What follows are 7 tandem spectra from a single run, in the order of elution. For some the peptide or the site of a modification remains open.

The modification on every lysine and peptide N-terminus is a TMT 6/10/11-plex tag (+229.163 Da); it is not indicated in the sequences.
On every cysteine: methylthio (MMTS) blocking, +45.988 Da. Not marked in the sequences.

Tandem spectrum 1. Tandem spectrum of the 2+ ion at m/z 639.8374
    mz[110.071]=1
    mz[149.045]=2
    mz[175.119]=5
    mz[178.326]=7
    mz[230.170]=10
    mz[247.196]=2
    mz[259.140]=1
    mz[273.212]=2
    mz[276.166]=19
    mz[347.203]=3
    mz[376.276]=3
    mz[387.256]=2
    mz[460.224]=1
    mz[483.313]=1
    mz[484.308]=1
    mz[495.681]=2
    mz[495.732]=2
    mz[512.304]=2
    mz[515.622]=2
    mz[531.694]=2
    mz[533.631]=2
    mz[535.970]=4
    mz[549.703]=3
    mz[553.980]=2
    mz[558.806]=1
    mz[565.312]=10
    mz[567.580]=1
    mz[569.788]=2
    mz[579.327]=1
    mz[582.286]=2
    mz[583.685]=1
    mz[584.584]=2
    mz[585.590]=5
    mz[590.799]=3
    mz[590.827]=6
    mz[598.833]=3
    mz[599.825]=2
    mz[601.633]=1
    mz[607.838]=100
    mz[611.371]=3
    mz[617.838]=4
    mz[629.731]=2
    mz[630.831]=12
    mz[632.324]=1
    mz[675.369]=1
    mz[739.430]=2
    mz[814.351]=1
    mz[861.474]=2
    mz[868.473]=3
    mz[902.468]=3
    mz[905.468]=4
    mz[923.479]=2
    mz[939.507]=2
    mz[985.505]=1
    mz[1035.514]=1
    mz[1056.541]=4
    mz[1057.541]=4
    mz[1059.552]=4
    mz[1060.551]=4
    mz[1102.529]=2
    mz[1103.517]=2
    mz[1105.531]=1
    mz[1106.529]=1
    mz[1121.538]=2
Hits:
1. M[Oxidation]QAVQEATR 0.75
Fragment annotation: 175.12 = y1, 230.17 = cleaved tag, 259.14 = y2-NH3, 276.17 = y2, 347.20 = y3, 512.30 = b3-CH4SO, 607.84 = prec-CH4SO++, 611.37 = b4-CH4SO, 630.83 = prec-H2O++, 675.37 = b4, 739.43 = b5-CH4SO, 868.47 = b6-CH4SO, 902.47 = y8, 939.51 = b7-CH4SO, 985.51 = b7-H2O

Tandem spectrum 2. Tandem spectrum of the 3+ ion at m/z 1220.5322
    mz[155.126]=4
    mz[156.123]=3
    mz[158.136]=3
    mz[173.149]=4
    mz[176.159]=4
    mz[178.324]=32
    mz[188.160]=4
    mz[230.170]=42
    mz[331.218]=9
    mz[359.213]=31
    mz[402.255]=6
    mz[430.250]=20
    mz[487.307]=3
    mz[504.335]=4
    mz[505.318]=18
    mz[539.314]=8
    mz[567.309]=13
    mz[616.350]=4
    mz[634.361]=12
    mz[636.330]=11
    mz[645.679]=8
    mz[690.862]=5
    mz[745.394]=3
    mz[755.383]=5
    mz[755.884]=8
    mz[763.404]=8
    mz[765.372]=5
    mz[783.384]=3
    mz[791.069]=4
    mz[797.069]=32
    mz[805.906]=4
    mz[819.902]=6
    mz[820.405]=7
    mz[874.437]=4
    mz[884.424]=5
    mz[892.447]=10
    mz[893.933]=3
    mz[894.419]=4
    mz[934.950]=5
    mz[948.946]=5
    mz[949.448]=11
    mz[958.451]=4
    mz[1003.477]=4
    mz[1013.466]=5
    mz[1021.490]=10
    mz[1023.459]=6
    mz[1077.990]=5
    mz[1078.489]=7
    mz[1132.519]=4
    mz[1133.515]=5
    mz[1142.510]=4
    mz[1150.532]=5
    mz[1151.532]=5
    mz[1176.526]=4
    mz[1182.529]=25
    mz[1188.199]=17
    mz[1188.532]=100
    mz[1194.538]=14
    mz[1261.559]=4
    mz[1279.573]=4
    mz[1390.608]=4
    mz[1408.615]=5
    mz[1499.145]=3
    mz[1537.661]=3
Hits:
1. ENEEEEKEEEEMEEEEEEEEEEK 0.90
Mass error: -2.0 ppm
From protein: Ribosomal biogenesis protein LAS1L (Las1l, A2BE28)
Fragment annotation: 230.17 = cleaved tag, 331.22 = a1, 359.21 = b1, 487.31 = y2-H2O, 505.32 = y2, 616.35 = y3-H2O, 634.36 = y3, 745.39 = y4-H2O, 763.40 = y4, 874.44 = y5-H2O, 892.45 = y5, 1003.48 = y6-H2O, 1021.49 = y6, 1132.52 = y7-H2O, 1133.52 = y7-NH3, 1150.53 = y7, 1151.53 = y7 M+1, 1261.56 = y8-H2O, 1279.57 = y8, 1390.61 = y9-H2O, 1408.62 = y9, 1537.66 = y10

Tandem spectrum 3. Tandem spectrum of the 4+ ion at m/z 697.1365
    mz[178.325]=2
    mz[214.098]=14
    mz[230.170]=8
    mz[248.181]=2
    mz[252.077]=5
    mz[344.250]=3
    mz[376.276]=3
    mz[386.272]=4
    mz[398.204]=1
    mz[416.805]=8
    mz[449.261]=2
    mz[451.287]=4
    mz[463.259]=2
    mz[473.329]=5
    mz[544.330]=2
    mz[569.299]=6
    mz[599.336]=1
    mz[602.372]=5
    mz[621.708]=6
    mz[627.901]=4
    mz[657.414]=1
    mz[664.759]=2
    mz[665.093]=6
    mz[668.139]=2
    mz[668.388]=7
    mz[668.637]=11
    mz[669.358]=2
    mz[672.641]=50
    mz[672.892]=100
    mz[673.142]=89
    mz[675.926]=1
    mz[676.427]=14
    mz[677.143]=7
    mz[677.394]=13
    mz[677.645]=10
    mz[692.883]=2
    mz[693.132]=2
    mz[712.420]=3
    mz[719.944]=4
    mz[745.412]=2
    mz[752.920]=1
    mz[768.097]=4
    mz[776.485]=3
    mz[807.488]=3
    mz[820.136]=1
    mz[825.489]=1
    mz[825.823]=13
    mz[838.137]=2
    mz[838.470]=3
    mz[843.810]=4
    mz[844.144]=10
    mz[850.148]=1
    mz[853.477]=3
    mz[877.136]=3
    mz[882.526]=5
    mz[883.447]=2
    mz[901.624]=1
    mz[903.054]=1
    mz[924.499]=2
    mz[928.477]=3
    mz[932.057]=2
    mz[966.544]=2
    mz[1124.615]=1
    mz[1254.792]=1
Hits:
1. RPSES[Phospho]DKEEELDKVK 0.50
2. RPS[Phospho]ESDKEEELDKVK 0.40
The site of the modification is ambiguous.
From protein: A-kinase anchor protein 12 (Akap12, Q9WTQ5)
Fragment annotation (first sequence): 230.17 = cleaved tag, 376.28 = y1, 386.27 = b1, 416.81 = y3++, 602.37 = y9+++, 672.64 = prec-H3PO4++++, 672.89 = prec-H3PO4++++ M+1, 673.14 = prec-H3PO4++++ M+2, 692.88 = prec-NH3++++, 693.13 = prec-NH3++++ M+1, 883.45 = b6-H3PO4, 903.05 = y9++, 928.48 = b12-H3PO4++

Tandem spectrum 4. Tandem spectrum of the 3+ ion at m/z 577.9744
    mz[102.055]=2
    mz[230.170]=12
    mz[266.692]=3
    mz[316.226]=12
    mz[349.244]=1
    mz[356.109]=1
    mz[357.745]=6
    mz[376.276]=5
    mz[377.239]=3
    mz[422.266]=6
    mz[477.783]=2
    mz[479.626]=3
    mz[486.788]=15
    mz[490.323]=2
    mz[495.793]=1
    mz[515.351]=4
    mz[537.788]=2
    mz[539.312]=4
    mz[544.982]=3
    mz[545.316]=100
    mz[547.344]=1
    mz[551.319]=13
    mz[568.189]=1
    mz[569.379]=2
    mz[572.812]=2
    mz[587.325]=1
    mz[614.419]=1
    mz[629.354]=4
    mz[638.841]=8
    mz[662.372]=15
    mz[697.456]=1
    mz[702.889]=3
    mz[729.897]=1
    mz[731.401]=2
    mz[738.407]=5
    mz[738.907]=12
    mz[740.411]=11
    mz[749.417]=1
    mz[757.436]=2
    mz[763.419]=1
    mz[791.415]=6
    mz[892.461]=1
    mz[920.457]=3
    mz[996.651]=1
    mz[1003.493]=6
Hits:
1. FLGDEET[Phospho]VRK 0.99
Mass error: +0.2 ppm
Fragment annotation: 102.06 = imm E, 230.17 = cleaved tag, 266.69 = y2++, 316.23 = y3++, 349.24 = a1, 357.75 = y4-H3PO4++, 376.28 = y1, 377.24 = b1, 422.27 = y5-H3PO4++, 486.79 = y6-H3PO4++, 490.32 = b2, 515.35 = y2-NH3, 545.32 = prec-H3PO4+++, 547.34 = b3, 572.81 = y8-H3PO4++, 614.42 = y3-NH3, 629.35 = y9-H3PO4++, 662.37 = b4, 763.42 = a5, 791.42 = b5, 892.46 = a6, 920.46 = b6, 1003.49 = b7-H3PO4

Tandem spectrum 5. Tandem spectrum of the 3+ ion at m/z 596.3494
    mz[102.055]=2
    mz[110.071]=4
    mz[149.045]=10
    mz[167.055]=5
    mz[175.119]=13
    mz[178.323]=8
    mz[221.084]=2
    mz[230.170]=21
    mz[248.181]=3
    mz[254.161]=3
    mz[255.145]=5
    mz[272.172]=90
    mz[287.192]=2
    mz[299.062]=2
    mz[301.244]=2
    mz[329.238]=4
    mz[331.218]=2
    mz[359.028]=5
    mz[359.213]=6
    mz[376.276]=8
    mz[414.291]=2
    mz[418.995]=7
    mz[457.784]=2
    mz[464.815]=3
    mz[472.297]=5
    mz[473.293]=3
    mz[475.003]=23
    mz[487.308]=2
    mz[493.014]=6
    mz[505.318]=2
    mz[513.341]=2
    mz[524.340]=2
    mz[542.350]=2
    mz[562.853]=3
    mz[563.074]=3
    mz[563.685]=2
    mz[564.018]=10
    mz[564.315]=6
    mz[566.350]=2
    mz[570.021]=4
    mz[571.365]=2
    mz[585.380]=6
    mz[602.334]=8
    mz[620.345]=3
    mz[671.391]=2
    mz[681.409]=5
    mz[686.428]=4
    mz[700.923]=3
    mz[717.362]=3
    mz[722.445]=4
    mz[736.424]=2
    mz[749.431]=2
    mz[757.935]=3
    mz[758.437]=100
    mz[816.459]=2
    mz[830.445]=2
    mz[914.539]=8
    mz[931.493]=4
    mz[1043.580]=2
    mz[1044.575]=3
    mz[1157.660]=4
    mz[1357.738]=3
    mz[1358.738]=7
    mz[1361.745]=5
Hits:
1. ELLTLDEKDPR 0.98
Mass error: +1.2 ppm
From protein: Small ribosomal subunit protein uS4 (Rps9, Q6ZWN5)
Fragment annotation: 102.06 = imm E, 175.12 = y1, 230.17 = cleaved tag, 254.16 = y2-H2O, 255.15 = y2-NH3, 272.17 = y2, 331.22 = a1, 359.21 = b1, 472.30 = b2, 473.29 = int(KD), 487.31 = int(EK), 585.38 = b3, 602.33 = int(DEK), 686.43 = b4, 700.92 = b8++, 717.36 = int(DEKD), 749.43 = b9-H2O++, 758.44 = b9++, 914.54 = b6, 1043.58 = b7

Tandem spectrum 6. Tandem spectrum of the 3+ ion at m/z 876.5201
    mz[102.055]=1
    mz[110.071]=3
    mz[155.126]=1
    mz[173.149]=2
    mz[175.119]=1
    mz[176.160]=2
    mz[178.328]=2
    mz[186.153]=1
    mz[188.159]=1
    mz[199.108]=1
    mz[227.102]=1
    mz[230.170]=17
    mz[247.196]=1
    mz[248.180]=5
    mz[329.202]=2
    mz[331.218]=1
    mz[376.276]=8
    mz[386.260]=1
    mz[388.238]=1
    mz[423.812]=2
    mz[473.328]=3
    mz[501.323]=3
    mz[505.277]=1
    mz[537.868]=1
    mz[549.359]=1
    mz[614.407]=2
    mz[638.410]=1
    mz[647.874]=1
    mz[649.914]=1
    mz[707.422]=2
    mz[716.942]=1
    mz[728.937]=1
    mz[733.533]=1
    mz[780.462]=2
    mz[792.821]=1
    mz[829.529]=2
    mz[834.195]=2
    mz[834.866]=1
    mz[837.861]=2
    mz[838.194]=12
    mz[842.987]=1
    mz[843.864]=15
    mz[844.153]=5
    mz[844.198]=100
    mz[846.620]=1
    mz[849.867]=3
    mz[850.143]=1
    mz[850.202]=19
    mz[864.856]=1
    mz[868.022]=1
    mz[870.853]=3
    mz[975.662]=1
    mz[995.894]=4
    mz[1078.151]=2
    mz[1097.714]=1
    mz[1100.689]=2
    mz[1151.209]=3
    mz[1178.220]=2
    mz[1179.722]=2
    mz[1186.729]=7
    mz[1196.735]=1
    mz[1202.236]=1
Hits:
1. TGLIKGS[Phospho]GTAEVELKK 0.98
Mass error: -3.7 ppm
From protein: Pyruvate kinase PKM (Pkm, P52480)
Fragment annotation: 102.06 = imm E, 230.17 = cleaved tag, 331.22 = b1, 376.28 = y1, 388.24 = b2, 423.81 = y3++, 473.33 = a3, 501.32 = b3, 537.87 = y5++, 549.36 = b7-H3PO4++, 614.41 = b4, 716.94 = y9++, 733.53 = y2, 843.86 = prec-H3PO4+++, 846.62 = y3, 870.85 = prec-NH3+++, 975.66 = y4, 1097.71 = b7-H3PO4

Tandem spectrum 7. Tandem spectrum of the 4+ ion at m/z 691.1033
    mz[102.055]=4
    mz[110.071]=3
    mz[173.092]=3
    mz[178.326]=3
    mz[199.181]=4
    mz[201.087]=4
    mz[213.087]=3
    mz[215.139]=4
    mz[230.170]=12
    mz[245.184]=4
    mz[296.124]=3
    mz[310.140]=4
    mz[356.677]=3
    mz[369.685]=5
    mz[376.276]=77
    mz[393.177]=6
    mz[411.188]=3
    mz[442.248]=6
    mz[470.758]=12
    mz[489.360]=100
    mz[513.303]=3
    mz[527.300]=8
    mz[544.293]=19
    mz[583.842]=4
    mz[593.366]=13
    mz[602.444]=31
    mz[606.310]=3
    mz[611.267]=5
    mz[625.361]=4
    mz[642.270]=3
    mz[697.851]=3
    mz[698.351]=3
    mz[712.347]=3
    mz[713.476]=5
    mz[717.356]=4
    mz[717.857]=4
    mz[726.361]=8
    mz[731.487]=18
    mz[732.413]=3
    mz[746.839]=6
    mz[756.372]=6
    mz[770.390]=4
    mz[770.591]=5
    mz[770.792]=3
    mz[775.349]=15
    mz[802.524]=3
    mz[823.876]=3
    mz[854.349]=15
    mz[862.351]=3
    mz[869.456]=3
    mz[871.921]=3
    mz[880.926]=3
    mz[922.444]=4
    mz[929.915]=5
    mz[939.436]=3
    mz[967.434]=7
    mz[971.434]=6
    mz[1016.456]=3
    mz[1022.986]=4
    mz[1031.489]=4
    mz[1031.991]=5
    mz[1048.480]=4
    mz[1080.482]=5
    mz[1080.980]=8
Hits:
1. GSTS[Phospho]PDLLM[Oxidation]HQGPPDTAEIIK 0.65
2. GS[Phospho]TSPDLLM[Oxidation]HQGPPDTAEIIK 0.15
3. GST[Phospho]SPDLLM[Oxidation]HQGPPDTAEIIK 0.15
The site of the modification is ambiguous.
Fragment annotation (first sequence): 102.06 = imm E, 110.07 = imm H, 173.09 = int(TA), 201.09 = int(AE), 213.09 = int(PD), 230.17 = cleaved tag, 245.18 = y2++, 310.14 = int(PPD), 376.28 = y1, 411.19 = int(PPDT), 489.36 = y2, 544.29 = b4-H3PO4, 602.44 = y3, 611.27 = int(PPDTAE), 642.27 = b4, 697.85 = b11-H3PO4++, 698.35 = b11-H3PO4++ M+1, 713.48 = y4-H2O, 726.36 = b12-H3PO4++, 731.49 = y4, 746.84 = b11++, 756.37 = b6-H3PO4, 775.35 = b12++, 802.52 = y5, 823.88 = b13++, 854.35 = b6, 869.46 = b7-H3PO4, 880.93 = b15-H3PO4++, 929.92 = b15++, 939.44 = a7, 967.43 = b7, 971.43 = b16-H2O++, 1031.49 = b18-H3PO4++, 1031.99 = b18-H3PO4++ M+1, 1080.48 = b18++, 1080.98 = b18++ M+1

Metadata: This sample is of Mus musculus origin. Recorded for this sample: strain: C57BL/6J; material: quadriceps muscle; extract: TiO2 phosphopeptide enrichment (acetyl-lysine flow-through); sex: male; mixed groups: young, aged, aged + Corylin, pooled reference. The digestion used trypsin. Instrument: Orbitrap Fusion Lumos.